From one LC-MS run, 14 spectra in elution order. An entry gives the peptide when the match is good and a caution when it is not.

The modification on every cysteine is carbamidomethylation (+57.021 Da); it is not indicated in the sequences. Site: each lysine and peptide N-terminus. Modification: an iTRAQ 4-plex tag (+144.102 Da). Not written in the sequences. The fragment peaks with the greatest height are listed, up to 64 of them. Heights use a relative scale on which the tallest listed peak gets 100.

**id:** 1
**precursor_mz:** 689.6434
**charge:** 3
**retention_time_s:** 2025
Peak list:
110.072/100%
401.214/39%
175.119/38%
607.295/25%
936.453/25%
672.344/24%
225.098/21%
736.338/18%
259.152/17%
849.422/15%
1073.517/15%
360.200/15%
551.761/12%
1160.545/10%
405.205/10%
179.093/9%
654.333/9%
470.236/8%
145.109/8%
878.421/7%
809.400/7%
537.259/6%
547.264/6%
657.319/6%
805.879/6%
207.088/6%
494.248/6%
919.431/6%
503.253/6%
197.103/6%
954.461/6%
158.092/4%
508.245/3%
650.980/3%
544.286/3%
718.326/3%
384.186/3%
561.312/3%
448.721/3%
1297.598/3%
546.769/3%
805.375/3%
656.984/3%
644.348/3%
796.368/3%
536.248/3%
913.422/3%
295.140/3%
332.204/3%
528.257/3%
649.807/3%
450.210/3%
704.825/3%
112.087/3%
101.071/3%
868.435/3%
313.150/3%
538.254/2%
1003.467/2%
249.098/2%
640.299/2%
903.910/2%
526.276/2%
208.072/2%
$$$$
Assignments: 175.119: y(1); 401.214: y(3); 259.152: b(1); 360.200: b(2); 544.286: b(4); 672.344: b(5); 809.400: b(6); 405.205: b(6) 2+; 448.721: b(7) 2+; 158.092: y(1)-NH3; 384.186: y(3)-NH3; 470.236: y(4)-H3PO4; 607.295: y(5)-H3PO4; 736.338: y(6)-H3PO4; 849.422: y(7)-H3PO4; 936.453: y(8)-H3PO4; 1073.517: y(9)-H3PO4; 537.259: y(9)-H3PO4 2+; 1160.545: y(10)-H3PO4; 1297.598: y(11)-H3PO4; 805.375: y(14)-H3PO4 2+; 526.276: b(4)-H2O; 654.333: b(5)-H2O; 878.421: b(7)-H2O; 508.245: b(8)-H2O 2+; 551.761: b(9)-H2O 2+; 332.204: a(2); 644.348: a(5); 656.984: prec-H3PO4 3+; 197.103: int. HS-CO; 207.088: int. HS-H2O; 225.098: int. HS; 295.140: int. PSQ-H2O; 313.150: int. PSQ; 450.210: int. PSQH; 101.071: imm. Q; 110.072: imm. H; 112.087: imm. R-NH3; 145.109: cleaved tag; 657.319: prec-H3PO4 3+ M+1
Matches:
1) NTPSQHSHSIQ(deam)HS(ph)PER (prob. 0.90)

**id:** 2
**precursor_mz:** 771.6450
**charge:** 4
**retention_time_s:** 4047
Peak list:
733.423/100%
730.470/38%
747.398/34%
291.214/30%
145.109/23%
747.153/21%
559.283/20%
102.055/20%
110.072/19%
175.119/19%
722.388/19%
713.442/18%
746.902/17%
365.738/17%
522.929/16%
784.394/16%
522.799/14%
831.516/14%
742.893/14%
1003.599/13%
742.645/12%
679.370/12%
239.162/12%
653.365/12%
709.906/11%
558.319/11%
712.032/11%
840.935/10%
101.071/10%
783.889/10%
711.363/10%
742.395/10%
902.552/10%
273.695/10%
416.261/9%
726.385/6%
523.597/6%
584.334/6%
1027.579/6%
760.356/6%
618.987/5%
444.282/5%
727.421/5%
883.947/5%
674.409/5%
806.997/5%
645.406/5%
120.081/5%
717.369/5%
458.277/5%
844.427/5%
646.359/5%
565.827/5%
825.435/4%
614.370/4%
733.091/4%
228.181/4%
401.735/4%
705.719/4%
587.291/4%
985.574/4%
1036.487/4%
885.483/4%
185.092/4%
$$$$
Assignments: 291.214: y(1); 273.695: y(3) 2+; 730.470: y(5); 365.738: y(5) 2+; 831.516: y(6); 416.261: y(6) 2+; 902.552: y(7); 1003.599: y(8); 653.365: y(11) 2+; 709.906: y(12) 2+; 674.409: b(3); 401.735: b(5) 2+; 458.277: b(6) 2+; 565.827: b(8) 2+; 713.442: y(5)-NH3; 783.889: b(12)-H3PO4 2+; 883.947: b(14)-H3PO4 2+; 746.902: prec-H3PO4 4+; 101.071: imm. Q; 102.055: imm. E; 110.072: imm. H; 145.109: cleaved tag; 747.153: prec-H3PO4 4+ M+1; 747.398: prec-H3PO4 4+ M+2; 784.394: b(12)-H3PO4 2+ M+1
Matches:
1) QKEAGLSQS(ph)HDDLSNTTATPSVRK via the M+1 peak (prob. 0.65)
2) QKEAGLS(ph)QSHDDLSNTTATPSVRK via the M+1 peak (prob. 0.30)
Positional isomers that this scan does not fully resolve.

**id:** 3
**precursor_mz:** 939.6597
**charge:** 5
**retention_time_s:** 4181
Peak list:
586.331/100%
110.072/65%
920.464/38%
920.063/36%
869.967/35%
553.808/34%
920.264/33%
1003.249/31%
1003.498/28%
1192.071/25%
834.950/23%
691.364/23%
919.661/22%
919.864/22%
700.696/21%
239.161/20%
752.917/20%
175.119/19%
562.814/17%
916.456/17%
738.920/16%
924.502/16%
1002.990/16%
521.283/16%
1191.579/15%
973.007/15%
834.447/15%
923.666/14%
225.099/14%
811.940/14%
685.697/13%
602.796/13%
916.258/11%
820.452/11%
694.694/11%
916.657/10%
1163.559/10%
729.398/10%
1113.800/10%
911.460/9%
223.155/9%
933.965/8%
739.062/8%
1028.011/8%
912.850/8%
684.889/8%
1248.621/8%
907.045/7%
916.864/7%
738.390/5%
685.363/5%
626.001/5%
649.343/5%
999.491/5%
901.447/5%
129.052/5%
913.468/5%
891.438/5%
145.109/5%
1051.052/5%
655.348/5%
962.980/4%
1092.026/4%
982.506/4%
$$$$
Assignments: 175.119: y(1); 586.331: y(5); 602.796: y(10) 2+; 752.917: b(10) 2+; 834.447: b(11) 2+; 869.967: b(12) 2+; 626.001: b(13) 3+; 700.696: b(15) 3+; 738.390: b(16) 3+; 1163.559: b(26) 3+; 553.808: y(10)-H3PO4 2+; 811.940: y(13)-H3PO4 2+; 1191.579: y(20)-H3PO4 2+; 973.007: b(14)-H2O 2+; 919.661: prec-H3PO4 5+; 225.099: int. HS; 110.072: imm. H; 145.109: cleaved tag; 834.950: b(11) 2+ M+1; 919.864: prec-H3PO4 5+ M+1; 920.063: prec-H3PO4 5+ M+2; 920.264: prec-H3PO4 5+ M+3; 1192.071: y(20)-H3PO4 2+ M+1
Matches:
1) YKNRPGLSYHYAHSHLAEEEGEDKEDSRPPT(ph)PVSQR via the M+2 peak (prob. 0.65)
2) YKNRPGLSYHYAHSHLAEEEGEDKEDS(ph)RPPTPVSQR via the M+2 peak (prob. 0.20)
Positional isomers that this scan does not fully resolve.

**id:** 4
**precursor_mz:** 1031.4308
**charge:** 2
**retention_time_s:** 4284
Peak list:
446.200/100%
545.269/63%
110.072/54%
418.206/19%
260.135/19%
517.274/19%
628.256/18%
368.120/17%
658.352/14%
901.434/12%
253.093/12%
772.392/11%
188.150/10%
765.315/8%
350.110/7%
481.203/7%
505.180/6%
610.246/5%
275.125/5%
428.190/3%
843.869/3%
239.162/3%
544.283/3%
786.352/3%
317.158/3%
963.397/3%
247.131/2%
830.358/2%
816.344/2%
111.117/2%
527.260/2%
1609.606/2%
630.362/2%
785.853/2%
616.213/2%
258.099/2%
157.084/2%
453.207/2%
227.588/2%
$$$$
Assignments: 628.256: y(5); 765.315: y(6); 260.135: b(1); 317.158: b(2); 544.283: b(4); 610.246: y(5)-H2O; 428.190: b(3)-NH3; 527.260: b(4)-NH3; 368.120: int. HDD; 481.203: int. HDDL; 505.180: int. HHDD; 110.072: imm. H
Matches:
1) DGQVINET(ph)SQHHDDLE via the M+1 peak (prob. 0.75)
2) another sequence or form (prob. 0.25)

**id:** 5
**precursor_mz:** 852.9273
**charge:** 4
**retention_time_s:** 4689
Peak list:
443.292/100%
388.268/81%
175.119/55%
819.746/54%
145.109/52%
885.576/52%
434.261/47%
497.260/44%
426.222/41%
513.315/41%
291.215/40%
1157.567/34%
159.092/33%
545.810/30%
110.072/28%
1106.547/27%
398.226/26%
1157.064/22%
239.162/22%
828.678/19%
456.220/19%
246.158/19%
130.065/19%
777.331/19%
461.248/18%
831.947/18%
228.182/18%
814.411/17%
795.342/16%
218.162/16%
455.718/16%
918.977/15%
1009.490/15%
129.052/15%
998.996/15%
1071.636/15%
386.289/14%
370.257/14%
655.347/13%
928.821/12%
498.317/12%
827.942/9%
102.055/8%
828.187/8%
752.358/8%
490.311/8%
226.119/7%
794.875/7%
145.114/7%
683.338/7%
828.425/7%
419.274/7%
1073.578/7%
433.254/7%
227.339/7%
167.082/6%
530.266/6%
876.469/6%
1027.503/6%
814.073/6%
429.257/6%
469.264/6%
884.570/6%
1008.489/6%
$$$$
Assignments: 291.215: y(1); 388.268: y(2); 885.576: y(5); 443.292: y(5) 2+; 1071.636: y(7); 426.222: b(3); 497.260: b(4); 683.338: b(5); 370.257: y(2)-H2O; 752.358: b(6)-H3PO4; 455.718: b(8)-H3PO4 2+; 1009.490: b(9)-H3PO4; 398.226: a(3); 469.264: a(4); 655.347: a(5); 828.187: prec-H3PO4 4+; 498.317: int. PQK; 102.055: imm. E; 110.072: imm. H; 159.092: imm. W; 145.109: cleaved tag; 456.220: b(8)-H3PO4 2+ M+1
Matches:
1) SGHAWS(ph)GTVNQEDKSPTWGEPQKPK via the M+1 peak (prob. 0.50)
2) SGHAWSGT(ph)VNQEDKSPTWGEPQKPK via the M+1 peak (prob. 0.25)
3) SGHAWSGTVNQEDKS(ph)PTWGEPQKPK via the M+1 peak (prob. 0.10)
4) another sequence or form (prob. 0.15)
Positional isomers that this scan does not fully resolve.

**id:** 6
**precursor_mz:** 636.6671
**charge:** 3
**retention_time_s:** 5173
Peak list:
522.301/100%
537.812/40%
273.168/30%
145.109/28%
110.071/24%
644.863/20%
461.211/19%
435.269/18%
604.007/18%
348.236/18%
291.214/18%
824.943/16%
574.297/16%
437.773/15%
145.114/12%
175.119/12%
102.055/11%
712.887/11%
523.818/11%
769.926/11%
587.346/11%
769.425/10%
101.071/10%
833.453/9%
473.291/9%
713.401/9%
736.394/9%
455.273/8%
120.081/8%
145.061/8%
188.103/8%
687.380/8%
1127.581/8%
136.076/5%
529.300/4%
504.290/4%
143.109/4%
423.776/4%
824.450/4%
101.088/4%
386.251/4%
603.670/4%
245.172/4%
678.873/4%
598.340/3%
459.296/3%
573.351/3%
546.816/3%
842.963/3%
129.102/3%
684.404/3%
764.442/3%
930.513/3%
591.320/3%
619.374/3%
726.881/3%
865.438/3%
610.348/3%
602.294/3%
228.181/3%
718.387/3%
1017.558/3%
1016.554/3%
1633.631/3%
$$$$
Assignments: 291.214: y(1); 348.236: y(2); 435.269: y(3); 522.301: y(4); 273.168: b(1); 386.251: b(2); 504.290: y(4)-H2O; 718.387: y(6)-NH3; 455.273: b(3)-H3PO4; 437.773: b(5)-H3PO4 2+; 473.291: b(6)-H3PO4 2+; 537.812: b(7)-H3PO4 2+; 587.346: b(8)-H3PO4 2+; 245.172: a(1); 145.061: int. SG; 101.071: imm. Q; 102.055: imm. E; 120.081: imm. F; 145.109: cleaved tag
Matches:
1) QIS(ph)FKAEVNSSGK via the M+1 peak (prob. 0.80)
2) QISFKAEVN(deam)S(ph)SGK (prob. 0.10)

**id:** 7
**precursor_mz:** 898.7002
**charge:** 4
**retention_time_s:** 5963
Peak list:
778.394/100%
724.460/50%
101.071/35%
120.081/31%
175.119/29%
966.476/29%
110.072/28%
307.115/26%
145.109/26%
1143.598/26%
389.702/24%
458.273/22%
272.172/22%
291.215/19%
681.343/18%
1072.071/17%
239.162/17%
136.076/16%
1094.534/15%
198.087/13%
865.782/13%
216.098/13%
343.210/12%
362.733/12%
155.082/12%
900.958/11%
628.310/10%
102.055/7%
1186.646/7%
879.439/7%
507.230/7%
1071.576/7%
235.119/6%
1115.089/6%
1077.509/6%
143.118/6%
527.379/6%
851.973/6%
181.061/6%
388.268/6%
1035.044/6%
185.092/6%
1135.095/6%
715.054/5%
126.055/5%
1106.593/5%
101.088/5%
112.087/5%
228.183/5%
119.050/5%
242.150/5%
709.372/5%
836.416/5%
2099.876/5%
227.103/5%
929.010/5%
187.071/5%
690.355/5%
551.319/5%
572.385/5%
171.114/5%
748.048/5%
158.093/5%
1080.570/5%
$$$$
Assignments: 175.119: y(1); 272.172: y(2); 343.210: y(3); 681.343: y(7); 778.394: y(8); 389.702: y(8) 2+; 879.439: y(9); 966.476: y(10); 1094.534: y(11); 527.379: b(3); 900.958: b(14) 2+; 158.093: y(1)-NH3; 1077.509: y(11)-NH3; 724.460: b(5)-H3PO4; 362.733: b(5)-H3PO4 2+; 851.973: b(14)-H3PO4 2+; 929.010: b(16)-H3PO4 2+; 1071.576: b(19)-H3PO4 2+; 1115.089: b(20)-H3PO4 2+; 1143.598: b(21)-H3PO4 2+; 143.118: int. GL-CO; 155.082: int. PG; 171.114: int. GL; 198.087: int. QS-H2O; 216.098: int. QS; 227.103: int. EP; 242.150: int. IQ; 507.230: int. PGSGHA; 101.071: imm. Q; 102.055: imm. E; 110.072: imm. H; 112.087: imm. R-NH3; 145.109: cleaved tag; 1072.071: b(19)-H3PO4 2+ M+1
Matches:
1) LLRQS(ph)PPLAGREEEPGLGDSGIQSTPGSGHAPR via the M+1 peak (prob. 0.90)

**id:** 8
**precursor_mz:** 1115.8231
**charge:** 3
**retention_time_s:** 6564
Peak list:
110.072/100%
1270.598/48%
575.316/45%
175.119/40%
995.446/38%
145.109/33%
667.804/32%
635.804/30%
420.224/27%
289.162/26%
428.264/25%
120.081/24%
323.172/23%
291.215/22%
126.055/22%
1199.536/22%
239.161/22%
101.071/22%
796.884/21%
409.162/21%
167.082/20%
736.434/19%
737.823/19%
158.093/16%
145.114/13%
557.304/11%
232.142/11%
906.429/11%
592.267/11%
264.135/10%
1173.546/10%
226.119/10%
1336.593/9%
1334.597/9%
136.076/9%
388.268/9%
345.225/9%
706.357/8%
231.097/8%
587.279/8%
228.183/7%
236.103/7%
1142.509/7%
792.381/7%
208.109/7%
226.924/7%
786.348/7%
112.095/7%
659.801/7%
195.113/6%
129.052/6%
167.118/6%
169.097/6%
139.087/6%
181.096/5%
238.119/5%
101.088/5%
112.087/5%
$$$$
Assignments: 175.119: y(1); 289.162: y(2); 592.267: y(5); 792.381: y(7); 906.429: y(8); 1334.597: y(12); 667.804: y(12) 2+; 232.142: b(1); 345.225: b(2); 575.316: b(4); 706.357: b(5); 995.446: b(8); 1142.509: b(9); 1199.536: b(10); 1336.593: b(11); 158.093: y(1)-NH3; 1173.546: y(11)-CH4SO; 1270.598: y(12)-CH4SO; 635.804: y(12)-CH4SO 2+; 428.264: b(3)-H2O; 557.304: b(4)-H2O; 659.801: b(11)-H2O 2+; 167.118: int. PP-CO; 195.113: int. PP; 226.119: int. PQ; 231.097: int. TE; 323.172: int. PPQ; 420.224: int. PPPQ; 101.071: imm. Q; 110.072: imm. H; 112.087: imm. R-NH3; 120.081: imm. F; 145.109: cleaved tag
Matches:
1) SLTEMSSDFGHSS(ph)PPPQPPSM(ox)NSLSSENR via the M+2 peak (prob. 0.75)
2) SLTEMSSDFGHS(ph)SPPPQPPSM(ox)NSLSSENR via the M+2 peak (prob. 0.20)
Positional isomers that this scan does not fully resolve.

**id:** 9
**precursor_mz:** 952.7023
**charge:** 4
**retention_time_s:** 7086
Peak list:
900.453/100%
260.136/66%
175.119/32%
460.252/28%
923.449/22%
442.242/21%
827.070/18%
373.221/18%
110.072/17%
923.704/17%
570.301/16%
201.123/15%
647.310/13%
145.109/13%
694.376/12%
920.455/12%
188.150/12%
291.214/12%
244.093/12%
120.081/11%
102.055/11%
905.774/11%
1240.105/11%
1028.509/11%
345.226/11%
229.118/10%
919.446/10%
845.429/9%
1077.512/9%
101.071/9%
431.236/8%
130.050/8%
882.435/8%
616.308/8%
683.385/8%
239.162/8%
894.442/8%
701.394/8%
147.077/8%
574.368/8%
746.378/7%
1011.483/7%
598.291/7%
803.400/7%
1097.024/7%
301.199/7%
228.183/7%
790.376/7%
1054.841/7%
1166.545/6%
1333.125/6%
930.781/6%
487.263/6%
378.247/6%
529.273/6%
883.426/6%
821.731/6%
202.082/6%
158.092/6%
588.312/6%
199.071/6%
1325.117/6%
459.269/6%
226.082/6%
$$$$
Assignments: 175.119: y(1); 431.236: y(3); 647.310: y(5); 746.378: y(6); 803.400: y(7); 900.453: y(8); 1028.509: y(9); 694.376: y(11) 2+; 1240.105: y(20) 2+; 827.070: y(20) 3+; 1333.125: y(22) 2+; 260.136: b(1); 373.221: b(2); 460.252: b(3); 158.092: y(1)-NH3; 882.435: y(8)-H2O; 883.426: y(8)-NH3; 1011.483: y(9)-NH3; 442.242: b(3)-H2O; 529.273: b(4)-H3PO4; 616.308: b(5)-H3PO4; 345.226: a(2); 201.123: int. IS; 202.082: int. NS; 101.071: imm. Q; 102.055: imm. E; 120.081: imm. F; 145.109: cleaved tag
Matches:
1) DISS(ph)SLNSLADSNAREFEEESKQPGVSEQQR via the M+2 peak (prob. 0.50)
2) DISSS(ph)LNSLADSNAREFEEESKQPGVSEQQR via the M+2 peak (prob. 0.30)
3) DISSS(ph)LN(deam)SLADSNAREFEEESKQPGVSEQQR via the M+1 peak (prob. 0.05)
4) DISSSLNS(ph)LADSNAREFEEESKQPGVSEQQR via the M+2 peak (prob. 0.05)

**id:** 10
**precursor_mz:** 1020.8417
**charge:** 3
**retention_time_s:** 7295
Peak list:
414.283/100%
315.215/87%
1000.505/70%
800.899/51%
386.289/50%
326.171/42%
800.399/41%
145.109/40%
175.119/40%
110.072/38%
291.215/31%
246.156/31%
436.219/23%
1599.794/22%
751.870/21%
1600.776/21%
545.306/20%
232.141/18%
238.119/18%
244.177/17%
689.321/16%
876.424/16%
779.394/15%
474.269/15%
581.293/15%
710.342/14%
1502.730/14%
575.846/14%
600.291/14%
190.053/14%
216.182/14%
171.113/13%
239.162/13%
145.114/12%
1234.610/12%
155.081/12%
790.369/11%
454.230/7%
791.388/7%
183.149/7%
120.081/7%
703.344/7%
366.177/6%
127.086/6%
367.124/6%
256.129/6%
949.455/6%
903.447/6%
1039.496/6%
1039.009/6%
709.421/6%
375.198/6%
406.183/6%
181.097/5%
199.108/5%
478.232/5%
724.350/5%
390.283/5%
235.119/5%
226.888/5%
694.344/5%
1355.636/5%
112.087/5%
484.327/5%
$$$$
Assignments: 175.119: y(1); 246.156: y(2); 375.198: y(3); 689.321: y(6); 790.369: y(7); 903.447: y(8); 1000.505: y(9); 1234.610: y(11); 703.344: y(14) 2+; 1502.730: y(15); 751.870: y(15) 2+; 1599.794: y(16); 800.399: y(16) 2+; 244.177: b(1); 315.215: b(2); 414.283: b(3); 694.344: y(14)-H2O 2+; 791.388: y(16)-H2O 2+; 216.182: a(1); 386.289: a(3); 127.086: int. GP-CO; 155.081: int. GP; 171.113: int. AV; 181.097: int. PT-H2O; 199.108: int. PT; 235.119: int. PH; 238.119: int. GPT-H2O; 256.129: int. GPT; 326.171: int. PLD; 366.177: int. PPGGG; 110.072: imm. H; 112.087: imm. R-NH3; 145.109: cleaved tag; 800.899: y(16) 2+ M+1
Matches:
1) VAVPT(ph)GPTPLDSTPPGGGPHPLTGQEEAR via the M+1 peak (prob. 0.60)
2) VAVPTGPT(ph)PLDSTPPGGGPHPLTGQEEAR via the M+1 peak (prob. 0.35)
Positional isomers that this scan does not fully resolve.

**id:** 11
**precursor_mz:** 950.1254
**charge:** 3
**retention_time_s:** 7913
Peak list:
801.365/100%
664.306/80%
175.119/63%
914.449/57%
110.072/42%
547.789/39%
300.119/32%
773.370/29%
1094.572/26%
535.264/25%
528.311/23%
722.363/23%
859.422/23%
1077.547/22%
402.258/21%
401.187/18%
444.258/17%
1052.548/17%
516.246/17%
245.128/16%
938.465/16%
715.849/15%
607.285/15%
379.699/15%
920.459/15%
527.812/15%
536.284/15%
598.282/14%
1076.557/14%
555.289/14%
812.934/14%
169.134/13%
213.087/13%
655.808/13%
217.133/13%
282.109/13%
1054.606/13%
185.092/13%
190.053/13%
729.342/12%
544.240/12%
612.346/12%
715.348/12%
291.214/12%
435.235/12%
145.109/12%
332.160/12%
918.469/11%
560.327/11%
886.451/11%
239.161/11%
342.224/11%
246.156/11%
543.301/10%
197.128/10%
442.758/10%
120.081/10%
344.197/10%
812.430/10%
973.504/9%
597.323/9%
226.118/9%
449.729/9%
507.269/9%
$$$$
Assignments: 175.119: y(1); 402.258: y(3); 379.699: y(7) 2+; 535.264: b(3); 664.306: b(4); 801.365: b(5); 401.187: b(5) 2+; 914.449: b(6); 607.285: b(9) 2+; 655.808: b(10) 2+; 729.342: b(11) 2+; 449.729: y(9)-H3PO4 2+; 1094.572: y(11)-H3PO4; 547.789: y(11)-H3PO4 2+; 597.323: y(12)-H3PO4 2+; 812.430: y(16)-H3PO4 2+; 918.469: y(18)-H3PO4 2+; 598.282: b(9)-H2O 2+; 507.269: a(3); 773.370: a(5); 886.451: a(6); 169.134: int. VP-CO; 185.092: int. SP; 197.128: int. VP; 213.087: int. PD; 217.133: int. PF-CO; 245.128: int. PF; 282.109: int. PDS-H2O; 300.119: int. PDS; 332.160: int. SPF; 344.197: int. PFV; 544.240: int. PDSPF; 110.072: imm. H; 120.081: imm. F; 145.109: cleaved tag; 812.934: y(16)-H3PO4 2+ M+1
Matches:
1) FNEEHIPDSPFVVPVAS(ph)PSGDARR via the M+1 peak (prob. 0.90)
2) FNEEHIPDSPFVVPVASPS(ph)GDARR via the M+1 peak (prob. 0.05)
Positional isomers that this scan does not fully resolve.

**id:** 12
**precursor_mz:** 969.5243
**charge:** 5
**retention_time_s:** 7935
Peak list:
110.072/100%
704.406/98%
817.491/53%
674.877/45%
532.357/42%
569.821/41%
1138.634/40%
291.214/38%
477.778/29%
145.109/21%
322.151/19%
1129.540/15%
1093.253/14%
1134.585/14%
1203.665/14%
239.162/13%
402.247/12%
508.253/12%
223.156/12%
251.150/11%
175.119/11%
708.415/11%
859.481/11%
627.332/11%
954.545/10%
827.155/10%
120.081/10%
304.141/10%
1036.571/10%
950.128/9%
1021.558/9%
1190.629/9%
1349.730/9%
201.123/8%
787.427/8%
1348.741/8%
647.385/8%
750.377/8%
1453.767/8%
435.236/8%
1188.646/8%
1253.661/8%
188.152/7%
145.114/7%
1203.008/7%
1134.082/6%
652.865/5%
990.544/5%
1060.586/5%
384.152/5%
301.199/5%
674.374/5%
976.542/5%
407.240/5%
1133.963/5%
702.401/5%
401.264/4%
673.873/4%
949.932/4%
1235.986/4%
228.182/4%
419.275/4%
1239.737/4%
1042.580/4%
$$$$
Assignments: 291.214: y(1); 419.275: y(2); 532.357: y(3); 647.385: y(4); 704.406: y(5); 817.491: y(6); 954.545: y(7); 477.778: y(7) 2+; 1138.634: y(9); 569.821: y(9) 2+; 1253.661: y(10); 627.332: y(10) 2+; 1453.767: y(12); 1134.082: y(21) 2+; 508.253: b(3); 750.377: b(5); 859.481: b(18) 3+; 401.264: y(2)-H2O; 402.247: y(2)-NH3; 1349.730: y(11)-NH3; 1348.741: b(9)-H3PO4; 674.877: b(9)-H3PO4 2+; 787.427: b(11)-H3PO4 2+; 990.544: b(15)-H3PO4 2+; 1239.737: b(18)-H3PO4 2+; 188.152: a(1); 201.123: int. LS; 223.156: int. HI-CO; 251.150: int. HI; 304.141: int. PSH-H2O; 322.151: int. PSH; 407.240: int. VLGH; 435.236: int. PSHI; 110.072: imm. H; 145.109: cleaved tag; 1134.585: y(21) 2+ M+1
Matches:
1) AYELEKRTS(ph)PQVLGHILKPGTTESGALSLDPSHIGDLQK via the M+1 peak (prob. 0.85)
2) AYELEKRT(ph)SPQVLGHILKPGTTESGALSLDPSHIGDLQK via the M+1 peak (prob. 0.05)
Positional isomers that this scan does not fully resolve.

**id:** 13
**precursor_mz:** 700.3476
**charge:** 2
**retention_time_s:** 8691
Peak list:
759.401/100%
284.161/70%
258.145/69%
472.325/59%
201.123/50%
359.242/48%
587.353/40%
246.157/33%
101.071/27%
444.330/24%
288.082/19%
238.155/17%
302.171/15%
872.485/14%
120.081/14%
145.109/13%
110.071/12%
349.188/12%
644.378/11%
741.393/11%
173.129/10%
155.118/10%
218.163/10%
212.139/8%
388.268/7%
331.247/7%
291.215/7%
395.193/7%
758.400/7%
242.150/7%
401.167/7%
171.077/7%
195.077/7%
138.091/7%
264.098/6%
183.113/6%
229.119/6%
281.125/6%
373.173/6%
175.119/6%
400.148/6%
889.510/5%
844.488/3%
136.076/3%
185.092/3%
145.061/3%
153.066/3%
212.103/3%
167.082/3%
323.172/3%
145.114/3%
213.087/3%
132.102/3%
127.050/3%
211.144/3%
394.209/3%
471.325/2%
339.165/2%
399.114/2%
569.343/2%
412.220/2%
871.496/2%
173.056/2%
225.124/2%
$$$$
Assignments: 132.102: y(1); 400.148: y(3); 246.157: b(1); 359.242: b(2); 472.325: b(3); 587.353: b(4); 644.378: b(5); 759.401: b(6); 872.485: b(7); 201.123: y(2)-H2O; 302.171: y(3)-H3PO4; 569.343: b(4)-H2O; 741.393: b(6)-H2O; 218.163: a(1); 331.247: a(2); 444.330: a(3); 844.488: a(7); 145.061: int. N(deam)G-CO; 173.056: int. N(deam)G; 229.119: int. LN(deam); 242.150: int. LQ; 288.082: int. N(deam)GD; 401.167: int. LN(deam)GD; 101.071: imm. Q; 145.109: cleaved tag
Matches:
1) TLLN(deam)GDLQT(ph)SI (prob. 0.40)
2) another sequence or form (prob. 0.60)

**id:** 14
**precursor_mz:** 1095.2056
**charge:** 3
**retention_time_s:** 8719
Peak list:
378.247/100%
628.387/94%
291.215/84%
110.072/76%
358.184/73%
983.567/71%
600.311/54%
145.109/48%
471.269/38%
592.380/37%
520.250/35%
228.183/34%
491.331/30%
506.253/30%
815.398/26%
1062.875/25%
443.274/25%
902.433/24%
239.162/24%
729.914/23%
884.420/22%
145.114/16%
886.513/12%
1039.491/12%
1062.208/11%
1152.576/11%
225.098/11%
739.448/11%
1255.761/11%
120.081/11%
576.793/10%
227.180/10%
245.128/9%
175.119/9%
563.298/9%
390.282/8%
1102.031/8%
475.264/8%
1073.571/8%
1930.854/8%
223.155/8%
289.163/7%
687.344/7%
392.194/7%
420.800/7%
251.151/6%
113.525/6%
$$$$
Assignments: 291.215: y(1); 378.247: y(2); 491.331: y(3); 592.380: y(4); 739.448: y(5); 886.513: y(6); 983.567: y(7); 1255.761: y(8); 628.387: y(8) 2+; 1073.571: y(16) 2+; 289.163: b(2); 358.184: b(3)-H3PO4; 471.269: b(4)-H3PO4; 600.311: b(5)-H3PO4; 687.344: b(6)-H3PO4; 815.398: b(7)-H3PO4; 902.433: b(8)-H3PO4; 1039.491: b(9)-H3PO4; 520.250: b(9)-H3PO4 2+; 1152.576: b(10)-H3PO4; 576.793: b(10)-H3PO4 2+; 1062.208: prec-H3PO4 3+; 223.155: int. HL-CO; 225.098: int. SH; 245.128: int. PF; 251.151: int. HL; 392.194: int. PFF; 475.264: int. SDK; 110.072: imm. H; 120.081: imm. F; 145.109: cleaved tag
Matches:
1) SGS(ph)LESQSHLLSEMDSDKPFFTLSK via the M+1 peak (prob. 0.90)
2) S(ph)GSLESQSHLLSEMDSDKPFFTLSK via the M+1 peak (prob. 0.10)
Positional isomers that this scan does not fully resolve.

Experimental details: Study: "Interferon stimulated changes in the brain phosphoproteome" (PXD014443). The sample derives from Mus musculus. Urea/thiourea lysis, reduction/alkylation, trypsin digestion, 4-plex iTRAQ labelling, phosphopeptide enrichment into single, multi and non-phosphorylated pools, offline HILIC fractionation (10 fractions), DDA on Q Exactive Plus. Recorded for this sample: material: primary astrocytes; extract: singly phosphorylated peptides; fraction: 2. Enzyme: trypsin.